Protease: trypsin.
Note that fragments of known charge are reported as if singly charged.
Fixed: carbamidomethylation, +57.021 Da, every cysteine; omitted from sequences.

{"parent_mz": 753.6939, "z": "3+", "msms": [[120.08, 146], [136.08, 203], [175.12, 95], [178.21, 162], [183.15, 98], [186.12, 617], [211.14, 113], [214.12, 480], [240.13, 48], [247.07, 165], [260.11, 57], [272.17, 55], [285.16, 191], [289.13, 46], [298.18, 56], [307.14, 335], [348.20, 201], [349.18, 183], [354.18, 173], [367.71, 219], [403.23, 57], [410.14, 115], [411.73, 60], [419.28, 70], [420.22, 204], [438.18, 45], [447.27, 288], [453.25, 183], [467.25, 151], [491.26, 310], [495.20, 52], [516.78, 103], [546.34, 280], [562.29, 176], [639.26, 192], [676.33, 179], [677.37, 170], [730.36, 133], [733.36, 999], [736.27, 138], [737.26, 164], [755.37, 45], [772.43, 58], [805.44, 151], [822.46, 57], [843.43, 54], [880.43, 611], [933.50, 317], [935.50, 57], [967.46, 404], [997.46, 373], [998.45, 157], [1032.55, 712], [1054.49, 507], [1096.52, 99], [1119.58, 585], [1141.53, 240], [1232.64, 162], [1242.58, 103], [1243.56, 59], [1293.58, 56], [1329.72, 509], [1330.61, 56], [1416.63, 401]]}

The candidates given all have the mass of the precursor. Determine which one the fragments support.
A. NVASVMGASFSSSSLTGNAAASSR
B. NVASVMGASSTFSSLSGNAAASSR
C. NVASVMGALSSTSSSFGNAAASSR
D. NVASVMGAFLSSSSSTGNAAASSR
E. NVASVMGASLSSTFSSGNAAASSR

The answer is C.

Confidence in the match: confident
Ion assignments: 175.12 y1 | 349.18 y3 | 420.22 y4 | 491.26 y5 | 562.29 y6 | 676.33 y7 | 733.36 y8 | 880.43 y9 | 967.46 y10 | 1054.49 y11 | 1141.53 y12 | 1242.58 y13 | 1416.63 y15 | 214.12 b2 | 285.16 b3 | 730.36 b8 | 843.43 b9 | 354.18 b4-H2O | 453.25 b5-H2O | 186.12 a2 | 260.11 int(MGA) | 120.08 immonium F